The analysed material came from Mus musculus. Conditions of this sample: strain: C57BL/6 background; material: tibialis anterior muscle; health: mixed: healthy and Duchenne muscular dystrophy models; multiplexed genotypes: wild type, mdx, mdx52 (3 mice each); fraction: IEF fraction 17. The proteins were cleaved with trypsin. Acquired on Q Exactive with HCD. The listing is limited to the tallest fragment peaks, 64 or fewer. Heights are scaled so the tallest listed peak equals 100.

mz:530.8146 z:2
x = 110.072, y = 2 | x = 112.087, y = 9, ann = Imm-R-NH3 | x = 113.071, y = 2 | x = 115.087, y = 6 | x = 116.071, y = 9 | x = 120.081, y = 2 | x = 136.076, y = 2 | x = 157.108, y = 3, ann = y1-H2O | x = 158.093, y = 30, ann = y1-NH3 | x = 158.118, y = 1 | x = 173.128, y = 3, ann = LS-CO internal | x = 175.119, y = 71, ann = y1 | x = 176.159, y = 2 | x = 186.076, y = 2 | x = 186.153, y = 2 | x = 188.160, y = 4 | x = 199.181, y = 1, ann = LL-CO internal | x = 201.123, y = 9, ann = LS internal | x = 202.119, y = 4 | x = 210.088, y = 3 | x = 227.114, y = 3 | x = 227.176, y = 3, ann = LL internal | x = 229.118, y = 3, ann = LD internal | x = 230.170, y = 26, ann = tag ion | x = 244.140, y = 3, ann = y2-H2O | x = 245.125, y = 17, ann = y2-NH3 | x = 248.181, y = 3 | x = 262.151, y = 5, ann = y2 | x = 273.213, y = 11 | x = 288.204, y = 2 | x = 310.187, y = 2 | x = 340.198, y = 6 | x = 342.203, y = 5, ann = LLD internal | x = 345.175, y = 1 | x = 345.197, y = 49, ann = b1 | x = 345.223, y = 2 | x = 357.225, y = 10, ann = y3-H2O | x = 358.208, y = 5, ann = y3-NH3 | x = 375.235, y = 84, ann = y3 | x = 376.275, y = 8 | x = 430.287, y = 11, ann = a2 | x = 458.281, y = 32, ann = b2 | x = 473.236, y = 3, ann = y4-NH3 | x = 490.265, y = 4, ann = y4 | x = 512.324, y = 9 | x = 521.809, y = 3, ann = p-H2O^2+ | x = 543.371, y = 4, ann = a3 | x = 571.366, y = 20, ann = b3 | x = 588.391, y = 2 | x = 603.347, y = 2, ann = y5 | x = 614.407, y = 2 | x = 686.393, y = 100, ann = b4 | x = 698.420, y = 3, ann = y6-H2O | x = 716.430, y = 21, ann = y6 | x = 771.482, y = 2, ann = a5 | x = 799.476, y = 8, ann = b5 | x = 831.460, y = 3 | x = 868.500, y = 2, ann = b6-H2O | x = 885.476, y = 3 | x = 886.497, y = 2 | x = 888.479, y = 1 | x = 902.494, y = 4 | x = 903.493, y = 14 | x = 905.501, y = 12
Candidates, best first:
#1 [TMT6plex]-DLLDLSR, 99%
Elemental formula: C43[13C]4H82N11[15N]O15 | Calculated monoisotopic mass: 1059.6127 Da | Mass error: +1.8 ppm | Matched intensity: 80% | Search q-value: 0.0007 | Species: Mus musculus | Residues whose order the peaks leave open: none